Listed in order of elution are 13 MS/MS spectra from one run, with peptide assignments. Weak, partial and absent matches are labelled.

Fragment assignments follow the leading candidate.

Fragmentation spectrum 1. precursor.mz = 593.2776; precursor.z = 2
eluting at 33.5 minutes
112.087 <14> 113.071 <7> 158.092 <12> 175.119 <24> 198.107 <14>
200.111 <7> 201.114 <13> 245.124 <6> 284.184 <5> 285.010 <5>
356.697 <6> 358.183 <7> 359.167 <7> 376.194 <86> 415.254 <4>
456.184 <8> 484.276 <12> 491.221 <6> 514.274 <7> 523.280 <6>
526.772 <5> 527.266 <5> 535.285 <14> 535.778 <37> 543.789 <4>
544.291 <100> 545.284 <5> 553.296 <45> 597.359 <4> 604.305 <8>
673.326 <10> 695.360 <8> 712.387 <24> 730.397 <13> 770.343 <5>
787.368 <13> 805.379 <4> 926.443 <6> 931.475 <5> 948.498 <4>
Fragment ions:
112.087: imm. R-NH3
158.092: y1-NH3+
175.119: y1+
245.124: y2-NH3+
356.697: b5-H3PO4++
358.183: y4-H2O+
359.167: y4-NH3+
376.194: y4+
415.254: b2+
484.276: b3-H3PO4+
491.221: y5+
544.291: precursor-H3PO4++
597.359: b4-H3PO4+
604.305: y6+
673.326: y7-H3PO4+
712.387: b5-H3PO4+
787.368: y8-H3PO4+
Potential peptides: {"[iTRAQ4plex]-RNS[Phospho]LDGGSR": 0.99}
Chemical formula: C40[13C]3H77N17[15N]O19P
Protein match: Kinesin-like protein KIF1C (Kif1c, O35071)
Order taken from the database: R1-N2, G6-S8

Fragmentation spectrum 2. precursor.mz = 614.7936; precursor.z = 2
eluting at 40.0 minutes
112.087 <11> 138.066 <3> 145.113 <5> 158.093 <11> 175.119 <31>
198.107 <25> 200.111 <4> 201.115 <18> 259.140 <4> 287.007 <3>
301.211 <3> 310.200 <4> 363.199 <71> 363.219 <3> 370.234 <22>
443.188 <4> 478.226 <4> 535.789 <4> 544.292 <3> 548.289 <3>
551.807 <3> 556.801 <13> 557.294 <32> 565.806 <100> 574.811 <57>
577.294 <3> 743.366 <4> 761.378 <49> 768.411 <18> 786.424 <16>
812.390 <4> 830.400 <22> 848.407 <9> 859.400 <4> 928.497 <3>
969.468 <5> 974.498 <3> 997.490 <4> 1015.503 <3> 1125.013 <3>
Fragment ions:
112.087: imm. R-NH3
158.093: y1-NH3+
175.119: y1+
259.140: y2-NH3+
301.211: b1+
363.199: y3+
370.234: b2-H3PO4+
478.226: y4+
565.806: precursor-H3PO4++
577.294: y5+
743.366: y7-H2O+
761.378: y7+
768.411: b6-H3PO4+
830.400: y8-H3PO4+
Potential peptides: {"[iTRAQ4plex]-RS[Phospho]PSVDSTR": 0.99}
Chemical formula: C43[13C]3H82N16[15N]O20P
Protein match: Splicing regulator ARVCF (Arvcf, P98203)
Order taken from the database: P3-S4, S7-T8

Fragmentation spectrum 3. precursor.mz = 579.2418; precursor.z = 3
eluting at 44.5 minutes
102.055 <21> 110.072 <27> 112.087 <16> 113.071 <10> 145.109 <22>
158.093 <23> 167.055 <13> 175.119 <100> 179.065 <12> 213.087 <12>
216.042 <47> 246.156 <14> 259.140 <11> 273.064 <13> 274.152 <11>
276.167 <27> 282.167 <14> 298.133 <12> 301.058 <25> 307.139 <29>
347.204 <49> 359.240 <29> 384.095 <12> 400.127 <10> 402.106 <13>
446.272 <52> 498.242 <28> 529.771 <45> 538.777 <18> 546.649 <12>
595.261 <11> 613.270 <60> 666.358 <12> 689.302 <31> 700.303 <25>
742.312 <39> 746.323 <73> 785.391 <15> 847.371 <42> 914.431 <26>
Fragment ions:
102.055: imm. E
110.072: imm. H
112.087: imm. R-NH3
145.109: tag ion
158.093: y1-NH3+
175.119: y1+
216.042: imm. Y(ph)
259.140: y2-NH3+
273.064: GY[Phospho]-CO internal
276.167: y2+
282.167: b1+
298.133: b4-H2O++
301.058: GY[Phospho] internal
307.139: b4++
347.204: y3+
384.095: TGY[Phospho]-H2O internal
400.127: GY[Phospho]V internal
402.106: TGY[Phospho] internal
446.272: y4+
498.242: b3+
595.261: b4-H2O+
613.270: b4+
689.302: y5+
742.312: b5+
746.323: y6+
847.371: y7+
Potential peptides: {"[iTRAQ4plex]-HTDDEM[Oxidation]TGY[Phospho]VATR": 0.95}
Chemical formula: C65[13C]3H107N19[15N]O29PS
Protein match: Mitogen-activated protein kinase 14 (Mapk14, P47811)
Order taken from the database: T2-D3

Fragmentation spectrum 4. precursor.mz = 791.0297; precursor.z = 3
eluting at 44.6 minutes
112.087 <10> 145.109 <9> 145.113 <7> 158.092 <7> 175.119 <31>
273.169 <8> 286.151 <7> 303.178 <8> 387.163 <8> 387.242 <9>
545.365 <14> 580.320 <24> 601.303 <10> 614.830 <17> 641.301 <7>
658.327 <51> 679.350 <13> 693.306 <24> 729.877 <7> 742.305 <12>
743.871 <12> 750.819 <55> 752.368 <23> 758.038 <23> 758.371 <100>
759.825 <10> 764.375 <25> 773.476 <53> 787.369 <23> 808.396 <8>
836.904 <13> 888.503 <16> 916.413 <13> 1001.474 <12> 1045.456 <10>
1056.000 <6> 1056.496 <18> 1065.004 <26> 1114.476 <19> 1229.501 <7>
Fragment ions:
112.087: imm. R-NH3
145.109: tag ion
158.092: y1-NH3+
175.119: y1+
273.169: b1+
286.151: y2-NH3+
303.178: y2+
387.163: DDR internal
387.242: b4++
545.365: b2+
580.320: b7++
601.303: y5+
614.830: b8-H3PO4++
641.301: y6-NH3+
658.327: y6+
679.350: b9-H3PO4++
693.306: y12-H3PO4++
743.871: b10-H3PO4++
750.819: y13-H3PO4++
758.371: precursor-H3PO4+++
773.476: b4+
787.369: y7+
808.396: b11-H3PO4++
836.904: b12-H3PO4++
888.503: b5+
916.413: y8+
1045.456: y9+
1114.476: y10-H3PO4+
1229.501: y11-H3PO4+
Potential peptides: {"[iTRAQ4plex]-QK[iTRAQ4plex]IDDRDS[Phospho]EEEGPSNQR": 0.99}
Chemical formula: C86[13C]6H152N29[15N]2O40P
Protein match: ATP-dependent RNA helicase DDX54 (Ddx54, Q8K4L0)
Order taken from the database: I3-D4, R6-D7, P13-N15

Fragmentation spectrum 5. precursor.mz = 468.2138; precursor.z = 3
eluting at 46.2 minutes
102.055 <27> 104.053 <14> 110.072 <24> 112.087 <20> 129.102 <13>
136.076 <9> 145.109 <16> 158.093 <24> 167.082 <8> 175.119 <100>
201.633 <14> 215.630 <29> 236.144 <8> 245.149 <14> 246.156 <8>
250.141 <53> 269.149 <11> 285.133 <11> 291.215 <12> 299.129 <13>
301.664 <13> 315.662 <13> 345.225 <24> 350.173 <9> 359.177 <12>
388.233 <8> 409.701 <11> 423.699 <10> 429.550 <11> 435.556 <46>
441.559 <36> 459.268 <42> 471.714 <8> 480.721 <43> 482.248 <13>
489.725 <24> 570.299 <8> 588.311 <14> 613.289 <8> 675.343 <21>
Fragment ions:
102.055: imm. E
104.053: imm. M
112.087: imm. R-NH3
145.109: tag ion
158.093: y1-NH3+
175.119: y1+
215.630: b2++
246.156: a1+
250.141: b3-H3PO4++
299.129: b3++
315.662: b4-H3PO4++
345.225: y3+
359.177: b5-H3PO4++
423.699: b6-H3PO4++
435.556: precursor-H3PO4+++
459.268: y4+
480.721: b7-H3PO4++
570.299: y5-H2O+
588.311: y5+
675.343: y6+
Potential peptides: {"[iTRAQ4plex]-ERS[Phospho]MSENAVR": 0.99}
Chemical formula: C49[13C]3H92N18[15N]O22PS
Protein match: Mitochondrial fission factor (Mff, Q6PCP5)
Order taken from the database: E1-R2, A8-V9

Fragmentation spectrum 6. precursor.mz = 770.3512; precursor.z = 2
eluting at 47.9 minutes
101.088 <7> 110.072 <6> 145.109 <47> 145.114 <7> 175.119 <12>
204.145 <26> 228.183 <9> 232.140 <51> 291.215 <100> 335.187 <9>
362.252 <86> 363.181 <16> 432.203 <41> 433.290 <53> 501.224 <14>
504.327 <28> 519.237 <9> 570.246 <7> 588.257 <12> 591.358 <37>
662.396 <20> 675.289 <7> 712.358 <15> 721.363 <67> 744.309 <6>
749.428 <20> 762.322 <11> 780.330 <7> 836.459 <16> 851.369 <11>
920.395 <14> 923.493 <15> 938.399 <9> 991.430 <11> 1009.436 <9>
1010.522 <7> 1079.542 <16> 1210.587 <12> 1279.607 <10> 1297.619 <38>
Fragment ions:
145.109: tag ion
204.145: a1+
232.140: b1+
291.215: y1+
335.187: a2+
362.252: y2+
363.181: b2+
432.203: b3-H3PO4+
433.290: y3+
504.327: y4+
519.237: b4-H3PO4+
591.358: y5+
662.396: y6+
721.363: precursor-H3PO4++
749.428: y7+
780.330: b7-H3PO4+
836.459: y8+
851.369: b8-H3PO4+
923.493: y9+
938.399: b9-H3PO4+
1009.436: b10-H3PO4+
1010.522: y10+
1079.542: y11-H3PO4+
1210.587: y12-H3PO4+
Potential peptides: {"[iTRAQ4plex]-SMS[Phospho]SSSSASAAAK[iTRAQ4plex]": 0.98}
Chemical formula: C52[13C]6H103N16[15N]2O26PS
Protein match: Hydroxyacyl-coenzyme A dehydrogenase, mitochondrial (Hadh, Q61425)
Order taken from the database: none

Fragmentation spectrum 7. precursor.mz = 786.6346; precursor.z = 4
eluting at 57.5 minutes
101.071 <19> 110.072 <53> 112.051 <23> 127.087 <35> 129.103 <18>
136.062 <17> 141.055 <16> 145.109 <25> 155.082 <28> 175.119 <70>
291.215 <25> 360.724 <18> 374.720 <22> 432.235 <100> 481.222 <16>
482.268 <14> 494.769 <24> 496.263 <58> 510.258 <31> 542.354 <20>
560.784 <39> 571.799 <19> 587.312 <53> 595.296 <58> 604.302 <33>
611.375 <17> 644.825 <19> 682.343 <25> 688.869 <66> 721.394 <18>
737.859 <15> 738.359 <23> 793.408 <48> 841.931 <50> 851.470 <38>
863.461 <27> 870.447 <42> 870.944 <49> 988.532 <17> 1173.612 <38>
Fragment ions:
101.071: imm. Q
110.072: imm. H
127.087: GP-CO internal
145.109: tag ion
155.082: GP internal
175.119: y1+
374.720: b5-H3PO4++
432.235: b6-H3PO4++
481.222: b6++
494.769: y7++
496.263: b7-H3PO4++
510.258: PPSLD internal
542.354: b3+
560.784: b8-H3PO4++
587.312: y9++
604.302: b9-H3PO4++
611.375: b4-H3PO4+
644.825: y10++
682.343: b11-H3PO4++
793.408: y13++
841.931: y14++
851.470: y6+
863.461: b6-H3PO4+
870.447: y15++
870.944: y15++ iso1
988.532: y7+
1173.612: y9+
Potential peptides: {"[iTRAQ4plex]-RQLS[Phospho]HDQESVGPPSLDGQHSSK[iTRAQ4plex]TER": 0.99}
Chemical formula: C121[13C]6H208N41[15N]2O48P
Protein match: Rho GTPase-activating protein 21 (Arhgap21, Q6DFV3)
Order taken from the database: R1-L3, S4-D6, Q7-V10, P13-L15, G17-Q18, S20-E24

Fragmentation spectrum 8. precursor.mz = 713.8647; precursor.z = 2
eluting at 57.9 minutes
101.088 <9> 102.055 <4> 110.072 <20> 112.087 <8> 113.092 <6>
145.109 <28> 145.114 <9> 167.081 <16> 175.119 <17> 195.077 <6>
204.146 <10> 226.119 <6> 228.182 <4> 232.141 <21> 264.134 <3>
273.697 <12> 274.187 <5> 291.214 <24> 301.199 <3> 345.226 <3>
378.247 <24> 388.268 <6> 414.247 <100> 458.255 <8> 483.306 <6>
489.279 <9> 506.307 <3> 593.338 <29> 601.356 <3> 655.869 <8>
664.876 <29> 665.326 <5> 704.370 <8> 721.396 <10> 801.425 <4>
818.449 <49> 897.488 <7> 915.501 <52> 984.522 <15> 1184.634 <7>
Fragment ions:
145.109: tag ion
204.146: a1+
226.119: PQ internal
232.141: b1+
274.187: y1-NH3+
291.214: y1+
345.226: b2+
378.247: y2+
414.247: b3-H3PO4+
458.255: y7++
489.279: y3-NH3+
506.307: y3+
593.338: y4+
664.876: precursor-H3PO4++
704.370: y5-NH3+
721.396: y5+
801.425: y6-NH3+
818.449: y6+
897.488: y7-H2O+
915.501: y7+
984.522: y8-H3PO4+
Potential peptides: {"[iTRAQ4plex]-SLS[Phospho]PPQSQSK[iTRAQ4plex]": 0.99}
Chemical formula: C52[13C]6H100N15[15N]2O22P
Protein match: BAR/IMD domain-containing adapter protein 2 (Baiap2, Q8BKX1)
Order taken from the database: none

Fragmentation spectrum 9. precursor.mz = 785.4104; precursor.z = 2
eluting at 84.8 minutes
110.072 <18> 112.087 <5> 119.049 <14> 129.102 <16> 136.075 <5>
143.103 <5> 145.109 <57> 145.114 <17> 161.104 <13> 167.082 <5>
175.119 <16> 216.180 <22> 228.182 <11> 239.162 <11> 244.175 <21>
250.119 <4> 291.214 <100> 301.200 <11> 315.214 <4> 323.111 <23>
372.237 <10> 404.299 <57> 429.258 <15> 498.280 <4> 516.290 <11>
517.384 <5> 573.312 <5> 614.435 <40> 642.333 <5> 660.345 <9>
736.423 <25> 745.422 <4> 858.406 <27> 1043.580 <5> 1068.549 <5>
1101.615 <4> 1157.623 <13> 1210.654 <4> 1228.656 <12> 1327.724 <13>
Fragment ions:
145.109: tag ion
216.180: a1+
244.175: b1+
291.214: y1+
315.214: b2+
372.237: b3+
404.299: y2+
429.258: b4+
498.280: b5-H2O+
516.290: b5+
517.384: y3+
573.312: b6+
614.435: y4+
642.333: b7-H2O+
660.345: b7+
736.423: precursor-H3PO4++
858.406: b9-H3PO4+
1043.580: y9-H3PO4+
1068.549: b11-H3PO4+
1157.623: y11-H3PO4+
1228.656: y12-H3PO4+
Potential peptides: {"[iTRAQ4plex]-VAGGSGSES[Phospho]PLLK[iTRAQ4plex]": 0.98}
Chemical formula: C59[13C]6H113N16[15N]2O24P
Protein match: Phosphatidylserine synthase 2 (Ptdss2, Q9Z1X2)
Order taken from the database: E8-S9

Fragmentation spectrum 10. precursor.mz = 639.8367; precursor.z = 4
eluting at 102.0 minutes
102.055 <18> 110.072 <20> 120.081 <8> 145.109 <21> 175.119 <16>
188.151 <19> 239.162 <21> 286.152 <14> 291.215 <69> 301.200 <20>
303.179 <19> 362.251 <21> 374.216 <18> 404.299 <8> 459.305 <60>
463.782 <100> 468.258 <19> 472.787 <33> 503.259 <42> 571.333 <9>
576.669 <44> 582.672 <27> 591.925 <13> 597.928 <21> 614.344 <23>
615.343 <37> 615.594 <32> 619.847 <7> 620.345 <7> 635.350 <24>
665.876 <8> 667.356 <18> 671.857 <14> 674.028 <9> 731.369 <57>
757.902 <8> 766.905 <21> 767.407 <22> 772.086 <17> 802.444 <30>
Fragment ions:
102.055: imm. E
145.109: tag ion
188.151: a1+
286.152: ER internal
291.215: y1+
303.179: b2+
362.251: y2+
374.216: b3+
459.305: y3+
463.782: y7-H3PO4++
503.259: b4+
614.344: y10-H3PO4++
615.343: precursor-H3PO4++++
615.594: precursor-H3PO4++++ iso1
665.876: b10++
671.857: y11-H3PO4++
731.369: b6+
757.902: b12-H2O++
766.905: b12++
767.407: b12++ iso1
Potential peptides: {"[iTRAQ4plex]-ASAELDIK[iTRAQ4plex]DVSDERLS[Phospho]PAK[iTRAQ4plex]": 0.75, "[iTRAQ4plex]-ASAELDIK[iTRAQ4plex]DVS[Phospho]DERLSPAK[iTRAQ4plex]": 0.25}
The fragments leave the site open.
Protein match: Microtubule-associated protein 1B (Map1b, P14873)

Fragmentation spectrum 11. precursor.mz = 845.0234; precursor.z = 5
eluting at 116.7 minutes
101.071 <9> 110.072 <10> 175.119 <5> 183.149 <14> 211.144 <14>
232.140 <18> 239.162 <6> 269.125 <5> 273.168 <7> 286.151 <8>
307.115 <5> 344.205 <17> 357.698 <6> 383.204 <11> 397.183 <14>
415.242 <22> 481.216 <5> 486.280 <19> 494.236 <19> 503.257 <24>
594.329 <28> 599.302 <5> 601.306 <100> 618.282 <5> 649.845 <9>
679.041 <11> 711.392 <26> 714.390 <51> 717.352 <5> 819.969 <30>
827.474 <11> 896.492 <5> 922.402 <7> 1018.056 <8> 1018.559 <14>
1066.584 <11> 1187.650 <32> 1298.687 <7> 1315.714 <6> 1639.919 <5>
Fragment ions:
101.071: imm. Q
110.072: imm. H
175.119: y1+
183.149: PL-CO internal
211.144: PL internal
232.140: y2+
269.125: PGGG internal
273.168: b2+
344.205: b3+
397.183: PGGGQ internal
415.242: b4+
486.280: b5+
494.236: PPGGGQ internal
503.257: y5+
594.329: y10++
601.306: b6+
618.282: y6+
649.845: y11-NH3++
679.041: y19+++
711.392: y20+++
714.390: b7+
717.352: y7+
819.969: y14++
827.474: b8+
896.492: b9-H2O+
922.402: b18-NH3++
1018.056: y19++
1018.559: y19++ iso1
1066.584: y20++
1187.650: y10+
1298.687: y11-NH3+
1315.714: y11+
Potential peptides: {"[iTRAQ4plex]-GAAAADLLSSS[Phospho]PESQHGGTQPPGGGQPLLQPTK[iTRAQ4plex]VDAAEGR": 0.50, "[iTRAQ4plex]-GAAAADLLS[Phospho]SSPESQHGGTQPPGGGQPLLQPTK[iTRAQ4plex]VDAAEGR": 0.20, "[iTRAQ4plex]-GAAAADLLSSSPES[Phospho]QHGGTQPPGGGQPLLQPTK[iTRAQ4plex]VDAAEGR": 0.10, "[iTRAQ4plex]-GAAAADLLSS[Phospho]SPESQHGGTQPPGGGQPLLQPTK[iTRAQ4plex]VDAAEGR": 0.10}
The fragments leave the site open.
Protein match: Tyrosine-protein phosphatase non-receptor type 23 (Ptpn23, Q6PB44)

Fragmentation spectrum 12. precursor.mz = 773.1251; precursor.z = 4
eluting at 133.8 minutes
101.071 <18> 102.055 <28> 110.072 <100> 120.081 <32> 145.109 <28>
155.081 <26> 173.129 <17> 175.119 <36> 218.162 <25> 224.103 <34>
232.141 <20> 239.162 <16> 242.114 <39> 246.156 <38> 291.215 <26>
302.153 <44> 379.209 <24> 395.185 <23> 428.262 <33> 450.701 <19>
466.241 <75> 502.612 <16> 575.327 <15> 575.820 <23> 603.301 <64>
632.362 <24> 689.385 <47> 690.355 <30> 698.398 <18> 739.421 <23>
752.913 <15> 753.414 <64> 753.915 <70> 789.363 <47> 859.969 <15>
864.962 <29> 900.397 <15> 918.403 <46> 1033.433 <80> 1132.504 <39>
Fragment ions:
101.071: imm. Q
102.055: imm. E
110.072: imm. H
120.081: imm. F
145.109: tag ion
155.081: PG internal
175.119: y1+
218.162: a1+
224.103: PGS-H2O internal
232.141: y2+
242.114: PGS internal
246.156: b1+
302.153: y5++
379.209: y3+
395.185: y7++
428.262: b3-H3PO4+
450.701: y8-H2O++
466.241: y4+
575.327: b4-H3PO4+
575.820: b8-H3PO4++
603.301: y5+
632.362: b9-H3PO4++
689.385: b10-H3PO4++
690.355: b5-H3PO4+
753.414: b11-H3PO4++
753.915: b11-H3PO4++ iso1
789.363: y7+
900.397: y8-H2O+
918.403: y8+
1033.433: y9+
1132.504: y10+
Potential peptides: {"[iTRAQ4plex]-TLS[Phospho]FDTSK[iTRAQ4plex]LNQPGSIVDEGEHSFGR": 0.95}
Chemical formula: C125[13C]6H206N35[15N]2O47P
Protein match: Rab11 family-interacting protein 2 (Rab11fip2, G3XA57)
Order taken from the database: L2-I15, G19-E20

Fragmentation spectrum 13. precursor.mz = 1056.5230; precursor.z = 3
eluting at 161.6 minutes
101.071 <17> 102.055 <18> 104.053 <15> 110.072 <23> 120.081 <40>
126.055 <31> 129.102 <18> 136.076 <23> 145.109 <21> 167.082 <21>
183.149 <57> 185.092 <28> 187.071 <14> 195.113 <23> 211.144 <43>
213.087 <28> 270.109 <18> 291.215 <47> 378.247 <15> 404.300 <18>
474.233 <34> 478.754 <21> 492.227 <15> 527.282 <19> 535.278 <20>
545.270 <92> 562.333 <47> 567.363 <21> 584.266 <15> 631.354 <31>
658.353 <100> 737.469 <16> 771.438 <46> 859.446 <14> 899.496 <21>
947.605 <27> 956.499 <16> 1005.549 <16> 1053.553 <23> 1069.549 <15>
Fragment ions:
101.071: imm. Q
102.055: imm. E
104.053: imm. M
145.109: tag ion
167.082: SP-H2O internal
183.149: PI-CO internal
185.092: SP internal
195.113: PP internal
211.144: PI internal
291.215: y1+
378.247: y2+
474.233: b3+
478.754: y8-H3PO4++
527.282: y9-H3PO4++
545.270: b4+
562.333: y4+
631.354: y5-H3PO4+
658.353: b5+
771.438: b6+
859.446: y7-H3PO4+
899.496: b7+
956.499: y8-H3PO4+
1053.553: y9-H3PO4+
Potential peptides: {"[iTRAQ4plex]-EAEALLQSM[Oxidation]GLTTDSPIVPPPMS[Phospho]PSSK[iTRAQ4plex]": 0.90}
Chemical formula: C128[13C]6H224N31[15N]2O48PS2
Protein match: Cytoplasmic dynein 1 intermediate chain 2 (Dync1i2, O88487)
Order taken from the database: E1-E3, S8-S23, P24-S25

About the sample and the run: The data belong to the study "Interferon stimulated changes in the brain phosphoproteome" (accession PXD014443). Taxonomy: Mus musculus. Experimental condition: material: primary astrocytes; extract: singly phosphorylated peptides; fraction: 2. Proteins were subjected to digestion with trypsin. Recorded on Q Exactive.